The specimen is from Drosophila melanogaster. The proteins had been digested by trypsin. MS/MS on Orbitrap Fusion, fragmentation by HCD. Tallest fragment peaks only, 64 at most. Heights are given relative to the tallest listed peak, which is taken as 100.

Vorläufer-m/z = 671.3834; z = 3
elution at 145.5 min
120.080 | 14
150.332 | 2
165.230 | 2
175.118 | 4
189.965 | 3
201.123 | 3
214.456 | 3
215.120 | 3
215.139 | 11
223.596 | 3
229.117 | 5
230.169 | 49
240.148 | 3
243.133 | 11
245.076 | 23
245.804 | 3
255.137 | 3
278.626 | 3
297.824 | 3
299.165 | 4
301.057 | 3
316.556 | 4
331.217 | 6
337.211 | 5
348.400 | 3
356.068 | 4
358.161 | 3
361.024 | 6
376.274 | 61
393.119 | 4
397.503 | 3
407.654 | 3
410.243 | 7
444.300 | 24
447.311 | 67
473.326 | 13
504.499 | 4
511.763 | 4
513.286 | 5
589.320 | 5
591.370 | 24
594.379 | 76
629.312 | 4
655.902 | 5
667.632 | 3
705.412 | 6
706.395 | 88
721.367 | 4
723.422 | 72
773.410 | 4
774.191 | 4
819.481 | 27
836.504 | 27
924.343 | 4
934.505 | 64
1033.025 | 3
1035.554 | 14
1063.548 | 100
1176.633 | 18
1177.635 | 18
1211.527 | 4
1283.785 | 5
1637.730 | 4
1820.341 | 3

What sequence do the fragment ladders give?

For the precursor at m/z 671.3834 in charge state 3+, the neutral mass is 2011.128 Da.

Start at 19.018 (water plus a proton) and follow the y series from the C-terminus:
y1 376.274: +357.256 = K(+229.16)
y2 447.311: +71.037 = A
y3 594.379: +147.068 = F
y4 723.422: +129.043 = E
y5 836.504: +113.082 = L/I
From the last y ion to the whole peptide (MH+): 1175.63 = a gap of unknown composition

Series: b; read from: N-terminus; start: a proton (1.007):
b1 331.217: +330.210 = T with the terminal +229.16
b2 444.300: +113.083 = L/I
b3 591.370: +147.070 = F
b4 706.395: +115.025 = D
b5 819.481: +113.086 = L/I
b6 934.505: +115.024 = D
b7 1063.548: +129.043 = E
b8 1176.633: +113.085 = L/I

Assigned peptide (tmt)-TIFDIDELLEFAK(tmt), theoretical mass 2011.128 Da. Telling L from I takes more than these masses.

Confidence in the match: 0.99
Identified fragments: 1063.55 is b7; 706.40 is b4; 594.38 is y3; 723.42 is y4; 447.31 is y2; 934.51 is b6; 376.27 is y1; 230.17 is cleaved tag; 819.48 is b5; 836.50 is y5; 444.30 is b2; 591.37 is b3; 245.08 is internal DE; 1177.64 is b8 iso1; 1176.63 is b8; 120.08 is imm F; 1035.55 is a7; 215.14 is internal EL-28; 243.13 is internal EL; 410.24 is y5-17^2; 331.22 is b1; 705.41 is y4-18; 229.12 is internal DI; 358.16 is internal IDE; 201.12 is internal DI-28